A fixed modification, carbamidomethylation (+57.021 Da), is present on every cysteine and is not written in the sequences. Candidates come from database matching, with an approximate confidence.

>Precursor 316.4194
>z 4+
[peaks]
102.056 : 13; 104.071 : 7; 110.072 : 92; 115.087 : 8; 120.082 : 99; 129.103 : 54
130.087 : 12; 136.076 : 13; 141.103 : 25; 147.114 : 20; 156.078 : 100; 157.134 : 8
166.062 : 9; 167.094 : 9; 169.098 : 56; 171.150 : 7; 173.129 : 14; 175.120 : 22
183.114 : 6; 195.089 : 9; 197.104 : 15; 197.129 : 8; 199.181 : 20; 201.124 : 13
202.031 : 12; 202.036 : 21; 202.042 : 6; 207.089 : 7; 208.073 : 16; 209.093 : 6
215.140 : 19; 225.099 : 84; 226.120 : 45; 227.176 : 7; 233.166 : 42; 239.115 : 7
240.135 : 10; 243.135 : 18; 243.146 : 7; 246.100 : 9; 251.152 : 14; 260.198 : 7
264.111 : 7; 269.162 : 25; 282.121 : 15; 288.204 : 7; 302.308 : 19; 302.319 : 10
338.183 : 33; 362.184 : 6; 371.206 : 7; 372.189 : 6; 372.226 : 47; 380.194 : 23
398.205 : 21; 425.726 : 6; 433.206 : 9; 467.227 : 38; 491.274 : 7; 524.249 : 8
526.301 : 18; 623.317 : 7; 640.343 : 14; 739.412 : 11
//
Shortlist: {"GSHLEVNKEIH": "99%"}
Modifications: none | Formula: C54H87N17O18 | Calculated monoisotopic mass: 1261.6415 Da | Precursor mass error: +5.5 ppm | Matched intensity: 35% | Backbone bonds with an ion: 7 of 10 | Source protein: Nudix hydrolase 15 (NUDT15, A0AAA9SI47) | Position in protein: 161-171 | Observed mass: 1261.648 Da | Residues the ladder does not order: G1-H3, L4-E5
Annotation: 102.06 (imm. E), 110.07 (imm. H), 156.08 (y1), 251.15 (y2-H2O), 264.11 (b3-H2O), 269.16 (y2), 282.12 (b3), 338.18 (internal-SHL), 372.19 (internal-NKE), 380.19 (y3-H2O), 398.21 (y3), 425.73 (y7-H2O^2), 467.23 (internal-SHLE), 491.27 (y8^2), 524.25 (b5), 526.30 (y4), 623.32 (b6), 640.34 (y5), 739.41 (y6)

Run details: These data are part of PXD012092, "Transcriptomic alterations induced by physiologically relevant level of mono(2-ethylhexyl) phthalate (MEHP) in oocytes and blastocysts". The sample under study is from Bos taurus. Pooled oocytes lysed in 8 M urea, reduced, alkylated, trypsin digested, desalted on Oasis HLB; nanoAcquity UPLC with a T3 HSS C18 column and a 155 min gradient; Q Exactive HF, DDA Top20. The sample: material: in vitro matured oocytes (pool of 200). The proteins underwent trypsin digestion.